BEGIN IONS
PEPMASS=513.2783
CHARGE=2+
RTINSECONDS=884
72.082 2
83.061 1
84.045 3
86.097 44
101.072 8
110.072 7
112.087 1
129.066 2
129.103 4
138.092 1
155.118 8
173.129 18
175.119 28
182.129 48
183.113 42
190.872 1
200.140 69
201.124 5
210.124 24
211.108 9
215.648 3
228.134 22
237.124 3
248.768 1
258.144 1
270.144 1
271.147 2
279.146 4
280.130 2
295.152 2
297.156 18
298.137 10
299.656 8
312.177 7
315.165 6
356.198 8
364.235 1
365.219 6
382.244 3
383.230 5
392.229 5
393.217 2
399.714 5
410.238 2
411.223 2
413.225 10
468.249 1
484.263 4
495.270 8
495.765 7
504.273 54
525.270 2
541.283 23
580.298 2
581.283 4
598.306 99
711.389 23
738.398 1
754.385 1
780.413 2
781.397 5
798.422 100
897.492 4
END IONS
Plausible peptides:
1. QVSLGGATHR (prob. 99%)
PTMs: none | Chemical formula: C42H72N16O14 | Mass error: +0.6 ppm | Share of listed intensity explained: 86% | Cleavages seen: 9 of 9 | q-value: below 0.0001 | Source protein: Probable transcriptional regulatory protein (FRAAL2159, Q0RNS8)
What each peak is: 72.082 immonium V, 84.045 immonium Q-NH3, 86.097 immonium L/I, 101.072 a1, 110.072 immonium H, 112.087 immonium R-NH3, 129.066 internal GA, 173.129 internal SL-CO, 175.119 y1, 183.113 internal SL-H2O, 200.140 a2, 201.124 internal SL, 210.124 b2-H2O, 211.108 b2-NH3, 228.134 b2, 258.144 internal SLG, 271.147 y5^2, 295.152 y2-NH3, 297.156 b3-H2O, 298.137 b3-NH3, 299.656 y6^2, 312.177 y2, 315.165 b3, 356.198 y7^2, 399.714 y8^2, 410.238 b4-H2O, 411.223 b4-NH3, 413.225 y3, 468.249 b5-NH3, 484.263 y4, 504.273 precursor-H2O^2, 525.270 b6-NH3, 541.283 y5, 580.298 y6-H2O, 581.283 y6-NH3, 598.306 y6, 711.389 y7, 780.413 y8-H2O, 781.397 y8-NH3, 798.422 y8, 897.492 y9

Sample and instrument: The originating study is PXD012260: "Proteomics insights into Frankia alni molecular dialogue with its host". Source species: Frankia alni ACN14a. Sample details: strain: ACN14a. The protease here was trypsin. Instrument of acquisition: Q Exactive.